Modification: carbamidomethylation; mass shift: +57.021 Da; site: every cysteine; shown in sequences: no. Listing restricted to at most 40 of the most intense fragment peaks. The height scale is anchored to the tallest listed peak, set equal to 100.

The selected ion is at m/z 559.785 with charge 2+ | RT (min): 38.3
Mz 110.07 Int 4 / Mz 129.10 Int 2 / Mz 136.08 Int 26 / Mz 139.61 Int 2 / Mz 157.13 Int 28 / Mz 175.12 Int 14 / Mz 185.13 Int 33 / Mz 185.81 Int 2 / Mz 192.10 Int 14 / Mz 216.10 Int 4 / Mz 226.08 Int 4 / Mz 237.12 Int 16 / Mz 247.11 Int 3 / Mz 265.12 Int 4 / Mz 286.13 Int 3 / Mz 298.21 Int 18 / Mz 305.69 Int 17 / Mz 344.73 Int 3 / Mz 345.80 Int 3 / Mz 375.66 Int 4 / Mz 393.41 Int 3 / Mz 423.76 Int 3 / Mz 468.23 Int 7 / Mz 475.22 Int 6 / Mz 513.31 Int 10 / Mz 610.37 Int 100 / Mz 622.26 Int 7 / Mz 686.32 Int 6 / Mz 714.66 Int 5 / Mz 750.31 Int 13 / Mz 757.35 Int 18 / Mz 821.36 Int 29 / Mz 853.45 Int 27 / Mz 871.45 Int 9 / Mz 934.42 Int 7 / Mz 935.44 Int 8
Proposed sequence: ALLAQM[Oxidation]NADR (secure, 99%)
Chemical formula: C45H79N15O16S | Bond coverage: 6 of 9 | Protein: Male fertility factor kl5 (kl-5, Q5LJN5) | Protein's organism: Drosophila melanogaster | Order taken from the database: A1-L2, N7-D9
Assigned peaks: {"a(2)": 157.13, "y(1)": 175.12, "b(2)": 185.13, "b(3)": 298.21, "y(6)^2": 375.66, "y(4)": 475.22, "y(5)": 622.26, "y(6)-64": 686.32, "y(6)": 750.31, "y(7)-64": 757.35, "y(7)": 821.36}

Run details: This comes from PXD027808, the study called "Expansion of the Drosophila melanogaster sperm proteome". Material from Drosophila melanogaster was analysed. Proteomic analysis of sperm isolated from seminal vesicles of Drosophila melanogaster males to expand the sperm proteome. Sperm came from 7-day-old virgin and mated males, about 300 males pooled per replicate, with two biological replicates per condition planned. The digesting enzyme was trypsin. MS used: Q Exactive.